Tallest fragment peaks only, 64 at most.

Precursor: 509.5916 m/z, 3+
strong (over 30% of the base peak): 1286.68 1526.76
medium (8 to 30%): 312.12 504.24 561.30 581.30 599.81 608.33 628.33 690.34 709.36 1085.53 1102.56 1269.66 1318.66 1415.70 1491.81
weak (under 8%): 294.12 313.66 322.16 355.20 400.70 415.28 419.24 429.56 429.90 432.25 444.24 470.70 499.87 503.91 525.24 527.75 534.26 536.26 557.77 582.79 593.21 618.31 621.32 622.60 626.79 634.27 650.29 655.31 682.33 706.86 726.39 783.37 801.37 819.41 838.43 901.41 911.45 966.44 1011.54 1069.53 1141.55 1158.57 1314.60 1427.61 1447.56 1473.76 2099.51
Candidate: [Gln->pyro-Glu]-QEALRQQEEERK
Confidence in the match: 0.99
PTMs: cyclisation to pyroglutamate on the N-terminus
Chemical formula: C62H103N21O24
Mass error: +2.9 ppm
Matched intensity: 55%
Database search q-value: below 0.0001
Source protein: Complexin-2 (Cplx2, P84086)
Location: 38-49
Organism: Mus musculus
Observed mass: 1525.753 Da
Residues whose order the peaks leave open: Q1-E2, E10-K12
Assignments: prec at 1526.76, y10 at 1286.68, y8 at 1102.56, y4 at 561.30, y8-NH3 at 1085.53, y5 at 690.34, y9++ at 608.33, y9-NH3++ at 599.81, b5 at 581.30, y10-NH3 at 1269.66, b6 at 709.36, b3 at 312.12, prec-NH3+++ at 503.91, b7-H2O at 819.41, y6-NH3 at 801.37, y3 at 432.25, y6-H2O++ at 400.70

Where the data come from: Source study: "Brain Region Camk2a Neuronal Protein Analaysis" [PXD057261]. Biological source: Mus musculus. Sample details: extract: BONCAT-labelled protein enrichment (DBCO beads). Proteolysis was carried out with trypsin. The measurements were made on timsTOF Pro.